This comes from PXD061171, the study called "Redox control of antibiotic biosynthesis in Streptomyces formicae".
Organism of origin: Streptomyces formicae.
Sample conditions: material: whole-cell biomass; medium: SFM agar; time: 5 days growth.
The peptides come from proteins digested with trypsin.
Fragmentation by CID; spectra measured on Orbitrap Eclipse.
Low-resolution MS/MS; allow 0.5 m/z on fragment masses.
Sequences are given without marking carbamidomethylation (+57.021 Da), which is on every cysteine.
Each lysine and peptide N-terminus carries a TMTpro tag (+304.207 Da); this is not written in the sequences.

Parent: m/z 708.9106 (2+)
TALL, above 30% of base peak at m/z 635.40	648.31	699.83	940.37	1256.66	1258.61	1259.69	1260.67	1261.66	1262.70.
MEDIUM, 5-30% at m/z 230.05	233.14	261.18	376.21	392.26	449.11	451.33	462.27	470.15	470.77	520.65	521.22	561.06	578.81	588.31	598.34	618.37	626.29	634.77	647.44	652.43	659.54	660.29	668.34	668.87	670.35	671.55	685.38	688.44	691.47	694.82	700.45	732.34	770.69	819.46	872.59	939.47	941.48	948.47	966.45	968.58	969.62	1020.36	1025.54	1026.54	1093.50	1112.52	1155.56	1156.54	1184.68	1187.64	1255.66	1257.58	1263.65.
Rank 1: SGPWSFK, 99%
Elemental formula: C55[13C]14H103N11[15N]4O16
Error: +0.6 ppm
Share of listed intensity explained: 22%
Bonds covered: 5 of 6
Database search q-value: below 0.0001
Source protein: Desferrioxamine E transporter (KY5_2920, A0A291Q8Q3)
Protein positions: 52-58
Species: Streptomyces formicae
Stretches of unproven order: P3-W4
Assignments:
392.26 → b1+
449.11 → b2+
451.33 → y1+
598.34 → y2+
668.34 → y3-NH3+
685.38 → y3+
699.83 → precursor-H2O++
732.34 → b4+
819.46 → b5+
948.47 → b6-H2O+
966.45 → b6+
968.58 → y5+
969.62 → y5+ isotope
1025.54 → y6+
1026.54 → y6+ isotope